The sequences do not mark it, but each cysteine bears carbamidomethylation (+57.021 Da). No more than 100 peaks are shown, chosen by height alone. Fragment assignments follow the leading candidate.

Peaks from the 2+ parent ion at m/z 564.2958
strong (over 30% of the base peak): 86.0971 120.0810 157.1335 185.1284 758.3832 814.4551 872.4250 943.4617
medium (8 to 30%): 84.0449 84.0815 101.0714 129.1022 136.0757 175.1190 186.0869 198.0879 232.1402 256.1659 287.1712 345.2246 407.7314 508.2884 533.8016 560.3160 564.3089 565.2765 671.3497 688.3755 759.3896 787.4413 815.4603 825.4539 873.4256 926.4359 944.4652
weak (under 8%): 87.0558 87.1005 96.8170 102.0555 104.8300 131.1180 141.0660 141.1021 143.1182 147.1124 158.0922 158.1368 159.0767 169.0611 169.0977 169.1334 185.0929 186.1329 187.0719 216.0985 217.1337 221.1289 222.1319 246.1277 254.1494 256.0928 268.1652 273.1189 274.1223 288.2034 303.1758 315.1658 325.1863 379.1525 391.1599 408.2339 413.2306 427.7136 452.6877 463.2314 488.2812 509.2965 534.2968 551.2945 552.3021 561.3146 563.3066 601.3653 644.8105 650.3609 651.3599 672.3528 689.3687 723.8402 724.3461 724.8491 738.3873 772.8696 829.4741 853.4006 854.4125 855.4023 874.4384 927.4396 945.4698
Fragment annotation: y_1+ 175.12, y_2+ 232.14, y_3+ 345.22, y_4+ 508.29, y_5+ 671.35, y_6+ 758.38, y_7+ 872.43, y_8+ 943.46, b_2+ 185.13, b_3+ 256.17, y_1-NH3+ 158.09, y_7-H2O+ 854.41, y_7-NH3+ 855.40, y_7-H2O++ 427.71, y_8-NH3+ 926.44, y_8-H2O++ 463.23, a_2+ 157.13, int AN 186.09, int ANS 273.12, immonium L/I 86.10, immonium N 87.06, immonium Y 136.08, immonium L/I iso1 87.10, a_2+ iso1 158.14, b_2+ iso1 186.13, y_4+ iso1 509.30, y_5+ iso1 672.35, y_6+ iso1 759.39, y_7+ iso1 873.43, y_8-NH3+ iso1 927.44, y_8+ iso1 944.47, y_8+ iso2 945.47
Assignment: ALANSYYLGR (99%)
Calculated monoisotopic mass: 1126.5771 Da; Precursor mass error: -0.1 ppm; Intensity explained: 57%; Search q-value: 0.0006; Termini: one end was not made by the enzyme

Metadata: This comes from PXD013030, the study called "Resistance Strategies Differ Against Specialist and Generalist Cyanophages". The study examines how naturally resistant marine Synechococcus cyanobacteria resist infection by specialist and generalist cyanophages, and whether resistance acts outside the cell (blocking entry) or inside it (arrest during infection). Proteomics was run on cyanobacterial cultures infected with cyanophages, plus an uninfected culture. Protease: trypsin. For these measurements the instrument was Q Exactive and fragmentation was done by HCD.